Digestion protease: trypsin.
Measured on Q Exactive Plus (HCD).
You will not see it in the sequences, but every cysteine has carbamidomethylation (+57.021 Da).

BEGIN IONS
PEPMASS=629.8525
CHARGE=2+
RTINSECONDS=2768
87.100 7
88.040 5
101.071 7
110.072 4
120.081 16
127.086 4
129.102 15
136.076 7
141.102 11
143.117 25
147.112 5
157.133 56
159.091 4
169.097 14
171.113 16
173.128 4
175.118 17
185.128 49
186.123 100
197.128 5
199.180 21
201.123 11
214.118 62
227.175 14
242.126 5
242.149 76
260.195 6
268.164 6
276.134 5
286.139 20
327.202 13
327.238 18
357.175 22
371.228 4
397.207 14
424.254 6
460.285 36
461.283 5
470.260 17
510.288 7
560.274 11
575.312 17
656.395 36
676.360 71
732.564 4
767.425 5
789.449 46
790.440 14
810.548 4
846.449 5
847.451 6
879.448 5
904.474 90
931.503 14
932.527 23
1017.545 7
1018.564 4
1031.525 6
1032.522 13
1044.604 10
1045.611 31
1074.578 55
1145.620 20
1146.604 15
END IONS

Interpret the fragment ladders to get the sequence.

Precursor at m/z 629.8525 and 2+, hence neutral mass 1257.690 Da.

y ladder (C-terminus first), start = water + proton (19.018):
y1 175.118: +156.100 = R
y? 460.285: +285.167 = a gap that may be V + W (this step gives no order)
y? 575.312: +115.027 = D
y? 676.360: +101.048 = T
y? 789.449: +113.089 = L/I
y? 904.474: +115.025 = D
y? 1017.545: +113.071 = L/I
y? 1074.578: +57.033 = G
y? 1145.620: +71.042 = A
Mass difference, last y ion to MH+: 113.08 = L/I

b ions in order from the N-terminus, measured from a proton (1.007):
b2 185.128: +184.121 = a gap that may be A + L/I (this step gives no order)
b3 242.149: +57.021 = G
b5 470.260: +228.111 = a gap that may be D + L/I, or E + V, or M + P (this step gives no order)

Result: LAGLDLTD{285.167}R, incomplete where a mass is shown. Each L may be isoleucine.

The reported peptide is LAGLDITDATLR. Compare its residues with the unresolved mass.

285.167: ATL, 285.169 by calculation
Total: 1257.693 Da calculated, 1257.690 Da from the precursor.

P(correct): 99%
Labelled peaks: 175.118: y1 | 460.285: y4 | 575.312: y5 | 676.360: y6 | 789.449: y7 | 904.474: y8 | 1017.545: y9 | 1074.578: y10 | 1145.620: y11 | 185.128: b2 | 242.149: b3 | 470.260: b5 | 157.133: a2 | 143.117: GL-28 internal | 171.113: GL internal | 286.139: GLD internal | 357.175: AGLD internal | 88.040: imm. D